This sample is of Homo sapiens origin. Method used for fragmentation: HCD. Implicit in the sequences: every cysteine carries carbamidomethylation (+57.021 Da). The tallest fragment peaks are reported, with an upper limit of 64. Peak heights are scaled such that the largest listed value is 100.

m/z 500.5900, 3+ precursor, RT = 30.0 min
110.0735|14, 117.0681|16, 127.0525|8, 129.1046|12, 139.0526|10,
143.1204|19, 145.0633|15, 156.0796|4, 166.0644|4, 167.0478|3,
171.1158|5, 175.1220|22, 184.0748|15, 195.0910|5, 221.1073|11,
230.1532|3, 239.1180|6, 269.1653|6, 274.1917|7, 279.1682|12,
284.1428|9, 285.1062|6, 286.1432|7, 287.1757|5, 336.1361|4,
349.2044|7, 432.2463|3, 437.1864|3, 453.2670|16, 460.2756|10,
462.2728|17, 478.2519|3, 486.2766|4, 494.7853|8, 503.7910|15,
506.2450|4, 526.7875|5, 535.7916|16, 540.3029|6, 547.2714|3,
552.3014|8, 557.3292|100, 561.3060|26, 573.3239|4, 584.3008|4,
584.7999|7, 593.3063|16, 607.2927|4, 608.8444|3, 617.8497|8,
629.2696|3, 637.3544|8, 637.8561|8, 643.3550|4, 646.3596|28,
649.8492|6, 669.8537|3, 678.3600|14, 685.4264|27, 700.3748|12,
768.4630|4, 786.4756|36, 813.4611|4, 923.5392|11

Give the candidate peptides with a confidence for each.
1) GSGLDM(ox)HTKPWVR (99%)

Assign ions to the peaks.
110.0735: immonium H
117.0681: a2
127.0525: b2-H2O
143.1204: GL-CO internal
145.0633: b2
171.1158: GL internal
175.1220: y1
184.0748: b3-H2O
221.1073: HT-H2O internal
230.1532: TK internal
239.1180: HT internal
274.1917: y2
279.1682: y4++
284.1428: PW internal
285.1062: M(ox)H internal
286.1432: GLD internal
453.2670: y7-H2O++
460.2756: y3
462.2728: y7++
503.7910: y8-CH4SO++
526.7875: y8-H2O++
535.7916: y8++
540.3029: y4-NH3
557.3292: y4
561.3060: y9-CH4SO++
584.3008: y9-H2O++
593.3063: y9++
617.8497: y10-CH4SO++
646.3596: y11-CH4SO++
649.8492: y10++
678.3600: y11++
685.4264: y5
768.4630: y6-H2O
786.4756: y6
923.5392: y7

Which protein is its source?
Betaine--homocysteine S-methyltransferase 1 (BHMT, Q93088), residues 332 to 344.

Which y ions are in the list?
y1, y2, y3, y4, y5, y6, y7, y8, y9, y10 and y11.